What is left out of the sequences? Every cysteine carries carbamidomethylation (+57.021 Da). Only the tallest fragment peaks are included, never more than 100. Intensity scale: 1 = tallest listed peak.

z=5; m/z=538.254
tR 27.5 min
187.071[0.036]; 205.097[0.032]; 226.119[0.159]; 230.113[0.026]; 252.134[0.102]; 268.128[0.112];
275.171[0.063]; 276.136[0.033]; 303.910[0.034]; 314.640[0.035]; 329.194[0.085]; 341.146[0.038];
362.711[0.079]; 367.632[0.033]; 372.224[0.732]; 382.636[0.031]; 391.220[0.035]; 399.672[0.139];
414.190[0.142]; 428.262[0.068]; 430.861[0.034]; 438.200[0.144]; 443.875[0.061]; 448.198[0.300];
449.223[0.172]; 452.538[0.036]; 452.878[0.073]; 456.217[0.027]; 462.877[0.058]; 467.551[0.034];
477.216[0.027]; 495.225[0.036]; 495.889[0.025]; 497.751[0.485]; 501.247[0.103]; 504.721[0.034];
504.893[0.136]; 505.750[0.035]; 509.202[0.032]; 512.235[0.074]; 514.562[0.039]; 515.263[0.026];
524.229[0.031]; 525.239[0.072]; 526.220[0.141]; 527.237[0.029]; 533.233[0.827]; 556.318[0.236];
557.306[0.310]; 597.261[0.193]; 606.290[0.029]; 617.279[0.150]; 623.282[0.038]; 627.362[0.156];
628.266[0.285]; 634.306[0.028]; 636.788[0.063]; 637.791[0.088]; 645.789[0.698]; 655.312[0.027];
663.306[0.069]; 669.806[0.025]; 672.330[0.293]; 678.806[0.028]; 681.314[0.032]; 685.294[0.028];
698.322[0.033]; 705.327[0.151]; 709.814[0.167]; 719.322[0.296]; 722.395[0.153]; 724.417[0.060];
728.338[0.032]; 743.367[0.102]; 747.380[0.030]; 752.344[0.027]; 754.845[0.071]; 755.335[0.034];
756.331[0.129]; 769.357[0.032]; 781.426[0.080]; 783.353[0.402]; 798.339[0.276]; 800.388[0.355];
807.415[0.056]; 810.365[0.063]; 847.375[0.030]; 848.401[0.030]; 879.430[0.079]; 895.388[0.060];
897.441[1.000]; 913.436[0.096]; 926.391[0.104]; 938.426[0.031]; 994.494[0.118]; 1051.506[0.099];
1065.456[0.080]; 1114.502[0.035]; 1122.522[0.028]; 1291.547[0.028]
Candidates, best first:
- GAP[+15.9949]GDRGEP[+15.9949]GPP[+15.9949]GPAGFAGPPGADGQPGAK - 55%
- anything else - 45%
Observed mass: 2686.234 Da
Peak identities:
187.071,internal-GE
205.097,internal-GF
226.119,internal-QP
252.134,internal-GPP
268.128,internal-P[+15.9949]GP
275.171,y_3
276.136,internal-AGF
341.146,internal-PGAD
372.224,y_4
438.200,internal-P[+15.9949]GPP[+15.9949]G
449.223,y_10²⁺
456.217,internal-RGEP[+15.9949]
497.751,y_11²⁺
501.247,internal-PAGFAG
512.235,b_11²⁺
557.306,y_6
597.261,b_13²⁺
628.266,internal-P[+15.9949]GDRGE
636.788,b_14-H2O²⁺
645.789,b_14²⁺
655.312,y_7-NH3
672.330,y_7
681.314,b_15²⁺
709.814,b_16²⁺
743.367,y_8
756.331,b_8
783.353,b_17²⁺
800.388,y_9
810.365,b_18-NH3²⁺
847.375,b_19²⁺
879.430,y_10-H2O
897.441,y_10
926.391,b_10
994.494,y_11
1051.506,y_12

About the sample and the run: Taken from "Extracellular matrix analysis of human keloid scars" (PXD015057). Sample origin: Homo sapiens. Recorded for this sample: material: dermis (de-epithelialized skin); extract: 4 M guanidine hydrochloride (integral ECM fraction). Enzyme: trypsin. MS instrument: Q Exactive.